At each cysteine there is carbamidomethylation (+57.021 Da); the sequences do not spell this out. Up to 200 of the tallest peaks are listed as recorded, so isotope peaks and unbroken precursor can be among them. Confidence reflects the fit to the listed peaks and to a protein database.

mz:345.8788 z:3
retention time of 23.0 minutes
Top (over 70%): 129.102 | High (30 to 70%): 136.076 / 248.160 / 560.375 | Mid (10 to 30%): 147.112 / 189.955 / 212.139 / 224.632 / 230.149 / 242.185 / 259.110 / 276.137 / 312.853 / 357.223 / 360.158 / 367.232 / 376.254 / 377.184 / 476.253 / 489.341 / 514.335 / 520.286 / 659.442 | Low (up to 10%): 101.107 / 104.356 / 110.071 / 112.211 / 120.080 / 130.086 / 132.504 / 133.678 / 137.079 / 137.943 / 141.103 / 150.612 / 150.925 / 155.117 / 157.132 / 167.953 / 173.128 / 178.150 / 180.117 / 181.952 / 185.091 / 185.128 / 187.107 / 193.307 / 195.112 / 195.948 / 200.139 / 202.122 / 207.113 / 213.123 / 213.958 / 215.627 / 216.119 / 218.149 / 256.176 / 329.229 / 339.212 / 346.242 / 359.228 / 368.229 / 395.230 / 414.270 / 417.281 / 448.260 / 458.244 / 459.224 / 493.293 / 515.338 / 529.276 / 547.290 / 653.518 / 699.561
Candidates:
* KM(+15.99)TVALKTK: high, 99%
Formula: C45H86N12O13S | Calculated monoisotopic mass: 1034.6158 Da | Error: -1.2 ppm | Bonds covered: 7 of 8 | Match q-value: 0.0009 | From protein: TBC1 domain family member 23 (TBC1D23, Q9NUY8) | Protein positions: 489-497 | Taxon: Homo sapiens | Stretches of unproven order: K1-M2
Fragment ions: 147.11 = y1, 248.16 = y2, 376.25 = y3, 489.34 = y4, 560.38 = y5, 659.44 = y6, 276.14 = b2, 377.18 = b3, 476.25 = b4, 547.29 = b5, 129.10 = y1-H2O, 130.09 = y1-NH3, 230.15 = y2-H2O, 359.23 = y3-NH3, 180.12 = y3-NH3++, 212.14 = b2-CH4SO, 259.11 = b2-NH3, 360.16 = b3-NH3, 458.24 = b4-H2O, 459.22 = b4-NH3, 529.28 = b5-H2O, 101.11 = a1, 448.26 = a4, 414.27 = int ALKT
Another precursor seems to contribute: RVTYPAKAK, 3+, precursor 345.21. Ions: 218.15 = y2, 256.18 = b2, 346.24 = y3, 357.22 = b3, 417.28 = y4, 514.34 = y5, 520.29 = b4

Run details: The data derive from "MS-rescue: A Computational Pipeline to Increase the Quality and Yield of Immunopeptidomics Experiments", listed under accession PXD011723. Sampled organism(s): Homo sapiens. Recorded for this sample: strain: Jurkat; material: cells; health: T-cell acute lymphoblastic leukemia; treatment: lysis with Triton X-100; dose: 0.113% (w/v); detergent concentration: high relative to critical micelle concentration; extract: HLA class I immunoprecipitation (W6/32); fraction: pooled even fractions. The peptides were measured without protease digestion. Mass spectrometer: Orbitrap Fusion Lumos.